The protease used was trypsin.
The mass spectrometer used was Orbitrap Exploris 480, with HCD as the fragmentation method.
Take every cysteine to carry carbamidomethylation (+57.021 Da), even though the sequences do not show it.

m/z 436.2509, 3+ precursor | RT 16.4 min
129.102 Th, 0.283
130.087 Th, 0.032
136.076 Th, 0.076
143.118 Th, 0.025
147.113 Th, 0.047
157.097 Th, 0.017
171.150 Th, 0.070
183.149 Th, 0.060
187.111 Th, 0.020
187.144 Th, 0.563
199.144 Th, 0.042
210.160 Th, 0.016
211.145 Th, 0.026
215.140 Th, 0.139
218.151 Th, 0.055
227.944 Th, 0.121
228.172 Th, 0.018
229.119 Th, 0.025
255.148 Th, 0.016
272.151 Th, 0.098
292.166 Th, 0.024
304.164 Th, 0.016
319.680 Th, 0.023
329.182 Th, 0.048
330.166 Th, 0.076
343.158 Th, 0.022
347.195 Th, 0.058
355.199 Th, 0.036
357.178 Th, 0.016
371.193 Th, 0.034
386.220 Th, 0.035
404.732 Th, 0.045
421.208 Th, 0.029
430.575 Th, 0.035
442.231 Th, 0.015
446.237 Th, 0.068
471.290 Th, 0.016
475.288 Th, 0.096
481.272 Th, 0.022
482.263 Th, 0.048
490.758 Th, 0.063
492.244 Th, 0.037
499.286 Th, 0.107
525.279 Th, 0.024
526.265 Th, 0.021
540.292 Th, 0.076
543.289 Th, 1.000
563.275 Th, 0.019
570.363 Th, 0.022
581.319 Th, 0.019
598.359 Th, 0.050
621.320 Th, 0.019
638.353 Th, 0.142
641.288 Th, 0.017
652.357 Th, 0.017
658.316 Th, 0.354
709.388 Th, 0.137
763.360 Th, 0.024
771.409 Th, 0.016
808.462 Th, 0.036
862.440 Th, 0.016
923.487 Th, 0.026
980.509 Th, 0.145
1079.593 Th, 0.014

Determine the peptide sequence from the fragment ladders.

With a charge of 3+, the precursor at m/z 436.2509 amounts to 1305.731 Da as a neutral molecule.

Reading the y ions from the C-terminus, with water plus a proton (19.018) as the start:
y1 147.113: +128.095 = K
y2 218.151: +71.038 = A
y3 347.195: +129.044 = E
y4 475.288: +128.093 = K
y5 638.353: +163.065 = Y
y6 709.388: +71.035 = A
y7 808.462: +99.074 = V
y8 923.487: +115.025 = D
y9 980.509: +57.022 = G
MH+ minus the last y ion: 326.23 = an unresolved gap

Series: b; read from: N-terminus; start: a proton (1.007):
b2 228.172: +227.165 = a gap consistent with K + V
b? 499.286: +271.114 = a gap consistent with D + R
b? 598.359: +99.073 = V

Given the precursor mass, the b ion at 228.172 and the y ion at 980.509 break bonds that are 99.06 apart: V

The steps fix <227.165>VGDVAYKEAK, where a mass stands for residues that they leave open.

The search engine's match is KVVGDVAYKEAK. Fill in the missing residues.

227.165 = KV (calculated 227.163)
Its calculated mass is 1305.729 Da, and the precursor gives 1305.731.

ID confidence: 0.99
Fragment matches: 129.102 y1-H2O | 130.087 y1-NH3 | 136.076 imm(Y) | 147.113 y1 | 210.160 b2-H2O | 211.145 b2-NH3 | 218.151 y2 | 228.172 b2 | 319.680 y5^2 | 329.182 y3-H2O | 330.166 y3-NH3 | 347.195 y3 | 355.199 y6^2 | 371.193 internal VVGD | 404.732 y7^2 | 421.208 internal YKE | 430.575 precursor-NH3^3 | 475.288 y4 | 482.263 b5-NH3 | 490.758 y9^2 | 492.244 internal AYKE | 499.286 b5 | 540.292 y10^2 | 570.363 a6 | 598.359 b6 | 638.353 y5 | 709.388 y6 | 808.462 y7 | 923.487 y8 | 980.509 y9